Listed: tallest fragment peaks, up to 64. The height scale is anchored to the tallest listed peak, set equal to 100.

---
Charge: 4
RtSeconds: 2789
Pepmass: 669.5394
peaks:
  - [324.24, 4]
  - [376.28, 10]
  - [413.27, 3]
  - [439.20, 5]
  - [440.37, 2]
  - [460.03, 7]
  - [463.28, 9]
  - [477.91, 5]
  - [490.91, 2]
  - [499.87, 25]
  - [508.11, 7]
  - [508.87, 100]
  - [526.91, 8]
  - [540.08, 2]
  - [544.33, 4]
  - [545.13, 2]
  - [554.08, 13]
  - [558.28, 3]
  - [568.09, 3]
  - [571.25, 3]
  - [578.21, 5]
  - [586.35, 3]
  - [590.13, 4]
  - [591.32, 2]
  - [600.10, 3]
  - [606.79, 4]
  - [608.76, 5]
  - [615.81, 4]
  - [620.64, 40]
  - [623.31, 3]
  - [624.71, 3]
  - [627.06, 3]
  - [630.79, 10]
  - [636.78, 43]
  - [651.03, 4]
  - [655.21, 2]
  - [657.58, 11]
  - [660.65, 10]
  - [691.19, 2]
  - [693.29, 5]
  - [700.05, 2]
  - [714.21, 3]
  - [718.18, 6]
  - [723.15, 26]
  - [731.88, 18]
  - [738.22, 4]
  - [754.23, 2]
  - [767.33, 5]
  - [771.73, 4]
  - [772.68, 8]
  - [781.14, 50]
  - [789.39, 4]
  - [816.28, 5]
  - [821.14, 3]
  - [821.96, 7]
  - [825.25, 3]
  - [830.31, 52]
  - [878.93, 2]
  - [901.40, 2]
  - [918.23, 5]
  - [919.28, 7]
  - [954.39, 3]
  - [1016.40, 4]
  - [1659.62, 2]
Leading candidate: (tmt)-GSSEQAES(ph)DNMDVPPEDDSK(tmt)
Match confidence: 95%
Calculated monoisotopic mass: 2674.1359 Da | Mass error: -2.8 ppm | Explained intensity: 59% | Bond coverage: 13 of 19 | Species: Homo sapiens | Observed mass: 2674.128 Da
Peak labels: y1 = 376.28, y2 = 463.28, y3 = 578.21, y4 = 693.29, y6 = 919.28, y7 = 1016.40, y7++ = 508.87, y8++ = 558.28, y9++ = 615.81, y11++ = 738.22, b4 = 590.13, b5 = 718.18, b6 = 789.39, b10++ = 657.58, b11++ = 723.15, b13++ = 830.31, y7-H2O++ = 499.87, b10-H3PO4++ = 608.76, b11-H2O++ = 714.21, b12-H3PO4++ = 731.88, b12-H2O++ = 771.73, b12++ or b13-H3PO4++ = 781.14

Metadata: The sample was sourced from Homo sapiens. Sample conditions: strain: HEK293T; material: cells; extract: phosphopeptide enrichment (Fe-NTA); fraction: 1. Digestion was done with trypsin. The fragmentation method was CID, and the measurements were made on Orbitrap Fusion Lumos. Low-resolution MS/MS; allow 0.5 m/z on fragment masses.